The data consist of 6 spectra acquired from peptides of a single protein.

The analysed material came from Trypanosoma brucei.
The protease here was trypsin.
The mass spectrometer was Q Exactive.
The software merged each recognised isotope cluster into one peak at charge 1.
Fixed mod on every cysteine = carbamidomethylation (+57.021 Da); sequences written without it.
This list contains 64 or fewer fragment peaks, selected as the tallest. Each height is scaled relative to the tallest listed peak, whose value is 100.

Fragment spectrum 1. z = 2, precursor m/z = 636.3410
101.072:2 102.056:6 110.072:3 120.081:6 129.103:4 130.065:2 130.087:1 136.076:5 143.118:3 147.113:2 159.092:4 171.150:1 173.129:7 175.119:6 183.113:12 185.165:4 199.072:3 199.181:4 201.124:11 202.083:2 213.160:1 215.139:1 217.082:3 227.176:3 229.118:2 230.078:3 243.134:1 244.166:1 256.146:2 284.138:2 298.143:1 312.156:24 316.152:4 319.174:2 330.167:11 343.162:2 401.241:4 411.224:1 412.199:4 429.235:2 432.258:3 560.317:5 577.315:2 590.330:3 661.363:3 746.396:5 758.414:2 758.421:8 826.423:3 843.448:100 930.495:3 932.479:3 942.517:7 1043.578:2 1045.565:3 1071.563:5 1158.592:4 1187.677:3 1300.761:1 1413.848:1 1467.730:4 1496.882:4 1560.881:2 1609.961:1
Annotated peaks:
175.119 y1 +R
319.174 y3 +SG
432.258 y4 +L
560.317 y5 +Q
746.396 y6 +W
843.448 y7 +P
942.517 y8 +V
1071.563 y9 +E
1158.592 y10 +S
201.124 b2 +LS
330.167 b3 +E
429.235 b4 +V
826.423 y7-NH3
183.113 b2-H2O
312.156 b3-H2O
411.224 b4-H2O
173.129 a2
401.241 a4
199.072 int SE-H2O
217.082 int SE
229.118 int EV
256.146 int PW-CO
284.138 int PW
316.152 int SEV
412.199 int PWQ
101.072 Imm-Q
102.056 Imm-E
159.092 Imm-W
Putative peptide: LSEVPWQLSGR (0.99)

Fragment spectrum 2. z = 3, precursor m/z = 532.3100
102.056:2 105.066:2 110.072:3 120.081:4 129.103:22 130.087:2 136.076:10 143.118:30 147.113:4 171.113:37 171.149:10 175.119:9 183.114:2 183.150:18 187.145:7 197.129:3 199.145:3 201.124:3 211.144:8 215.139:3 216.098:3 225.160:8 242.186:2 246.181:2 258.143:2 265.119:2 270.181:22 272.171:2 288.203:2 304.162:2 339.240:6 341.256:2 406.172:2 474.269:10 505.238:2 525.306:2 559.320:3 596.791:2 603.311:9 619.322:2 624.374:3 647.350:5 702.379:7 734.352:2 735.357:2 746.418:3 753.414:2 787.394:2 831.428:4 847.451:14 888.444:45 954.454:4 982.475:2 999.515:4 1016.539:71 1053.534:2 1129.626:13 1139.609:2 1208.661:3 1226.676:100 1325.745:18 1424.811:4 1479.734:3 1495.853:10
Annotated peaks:
175.119 y1 +R
304.162 y2 +E
474.269 y4 +GI
603.311 y5 +E
702.379 y6 +V
831.428 y7 +E
888.444 y8 +G
1016.539 y9 +K
1129.626 y10 +I
1226.676 y11 +P
1325.745 y12 +V
1424.811 y13 +V
1495.853 y14 +A
171.113 b2 +VA
270.181 b3 +V
999.515 y9-NH3
1208.661 y11-H2O
143.118 a2
242.186 a3
171.149 int VV-CO
183.150 int PI-CO
197.129 int VP
199.145 int VV
211.144 int PI
339.240 int PIK
525.306 int PIKGE
624.374 int PIKGEV
102.056 Imm-E
Putative peptide: VAVVPIKGEVEGIER (0.99)

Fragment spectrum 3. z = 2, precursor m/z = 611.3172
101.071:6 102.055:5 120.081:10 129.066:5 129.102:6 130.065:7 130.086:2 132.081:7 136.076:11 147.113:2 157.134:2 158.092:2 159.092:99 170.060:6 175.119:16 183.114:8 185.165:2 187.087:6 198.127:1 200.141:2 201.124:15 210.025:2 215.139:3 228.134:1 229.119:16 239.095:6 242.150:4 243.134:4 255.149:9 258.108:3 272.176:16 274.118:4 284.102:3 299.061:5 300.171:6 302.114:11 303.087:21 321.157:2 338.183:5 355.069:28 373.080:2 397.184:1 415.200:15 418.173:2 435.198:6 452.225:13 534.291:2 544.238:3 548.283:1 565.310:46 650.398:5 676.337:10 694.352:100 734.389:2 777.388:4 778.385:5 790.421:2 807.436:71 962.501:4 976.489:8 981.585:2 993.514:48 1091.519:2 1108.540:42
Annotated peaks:
175.119 y1 +R
338.183 y2 +Y
452.225 y3 +N
565.310 y4 +L
694.352 y5 +E
807.436 y6 +L
993.514 y7 +W
1108.540 y8 +D
229.119 b2 +ID
415.200 b3 +W
158.092 y1-NH3
321.157 y2-NH3
435.198 y3-NH3
548.283 y4-NH3
676.337 y5-H2O
976.489 y7-NH3
1091.519 y8-NH3
397.184 b3-H2O
201.124 a2
200.141 int LN-CO
215.139 int LE-CO
228.134 int LN
243.134 int LE
272.176 int WL-CO
274.118 int DW-CO
300.171 int WL
302.114 int DW
544.238 int DWLE
102.055 Imm-E
136.076 Imm-Y
159.092 Imm-W
Putative peptide: IDWLELNYR (0.99)

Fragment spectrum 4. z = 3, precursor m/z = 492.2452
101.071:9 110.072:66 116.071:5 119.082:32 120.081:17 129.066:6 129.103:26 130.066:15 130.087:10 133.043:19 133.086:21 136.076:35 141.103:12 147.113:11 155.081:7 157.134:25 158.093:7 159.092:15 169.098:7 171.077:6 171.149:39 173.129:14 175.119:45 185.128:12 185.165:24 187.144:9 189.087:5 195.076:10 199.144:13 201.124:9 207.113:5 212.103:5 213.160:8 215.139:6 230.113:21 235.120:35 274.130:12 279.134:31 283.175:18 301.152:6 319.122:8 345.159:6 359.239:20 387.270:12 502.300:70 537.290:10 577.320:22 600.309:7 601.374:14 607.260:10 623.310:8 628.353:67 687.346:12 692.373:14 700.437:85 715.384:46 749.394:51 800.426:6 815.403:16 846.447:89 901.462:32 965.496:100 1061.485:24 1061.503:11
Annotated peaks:
175.119 y1 +R
628.353 y5
715.384 y6 +S
901.462 y7 +W
1061.503 y8 +C
623.310 y10^2 +AI
687.346 y11^2 +Q
230.113 b2 +TQ
301.152 b3 +A
158.093 y1-NH3
212.103 b2-H2O
101.071 Imm-Q
133.043 Imm-C(cam)
159.092 Imm-W
Putative peptide: TQAICWSPNNKR (0.99)

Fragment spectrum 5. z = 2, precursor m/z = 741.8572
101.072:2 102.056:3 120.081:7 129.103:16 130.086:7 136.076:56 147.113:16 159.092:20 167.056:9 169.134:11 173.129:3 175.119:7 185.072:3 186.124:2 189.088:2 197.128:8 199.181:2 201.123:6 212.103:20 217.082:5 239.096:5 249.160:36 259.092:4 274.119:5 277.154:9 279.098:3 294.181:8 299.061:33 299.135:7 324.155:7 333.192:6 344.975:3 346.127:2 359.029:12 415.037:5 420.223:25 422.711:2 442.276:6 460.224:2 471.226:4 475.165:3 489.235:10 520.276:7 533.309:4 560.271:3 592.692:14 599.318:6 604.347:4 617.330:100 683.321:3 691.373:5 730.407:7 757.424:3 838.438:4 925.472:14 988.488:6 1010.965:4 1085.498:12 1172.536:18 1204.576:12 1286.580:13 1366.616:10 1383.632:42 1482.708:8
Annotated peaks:
147.113 y1 +K
333.192 y2 +W
420.223 y3 +S
533.309 y4 +I
604.347 y5 +A
691.373 y6 +S
838.438 y7 +F
925.472 y8 +S
1085.498 y9 +C
1172.536 y10 +S
1286.580 y11 +N
1383.632 y12 +P
197.128 b2 +VP
129.103 y1-H2O
130.086 y1-NH3
1366.616 y12-NH3
683.321 y12-H2O^2
169.134 a2
1482.708 parent
299.135 int PNS
120.081 Imm-F
159.092 Imm-W
Putative peptide: VPNSCSFSAISWK (0.99)

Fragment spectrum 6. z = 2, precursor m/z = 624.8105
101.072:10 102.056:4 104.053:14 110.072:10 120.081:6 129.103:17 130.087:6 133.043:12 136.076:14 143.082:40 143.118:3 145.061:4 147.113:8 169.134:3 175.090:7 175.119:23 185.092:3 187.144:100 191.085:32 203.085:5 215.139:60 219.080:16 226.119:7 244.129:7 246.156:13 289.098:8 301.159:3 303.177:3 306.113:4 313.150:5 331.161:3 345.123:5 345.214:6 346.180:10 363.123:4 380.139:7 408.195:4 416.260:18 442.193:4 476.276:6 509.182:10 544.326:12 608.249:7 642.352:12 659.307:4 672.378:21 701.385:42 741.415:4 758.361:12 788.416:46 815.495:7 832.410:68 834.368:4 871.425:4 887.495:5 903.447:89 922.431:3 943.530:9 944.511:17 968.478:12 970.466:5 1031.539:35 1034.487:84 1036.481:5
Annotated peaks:
175.119 y1 +R
246.156 y2 +A
416.260 y4 +GI
544.326 y5 +Q
672.378 y6 +Q
832.410 y7 +C
903.447 y8 +A
1034.487 y9 +M
215.139 b2 +TL
346.180 b3 +M
408.195 y7-NH3^2
187.144 a2
175.090 int MA-CO
203.085 int MA
289.098 int CQ
101.072 Imm-Q
104.053 Imm-M
133.043 Imm-C(cam)
Putative peptide: TLMACQQGIAR (0.99)

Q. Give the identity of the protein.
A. IFT80/172/WDR35 TPR domain-containing protein (Tb10.70.6920, Q38CC3).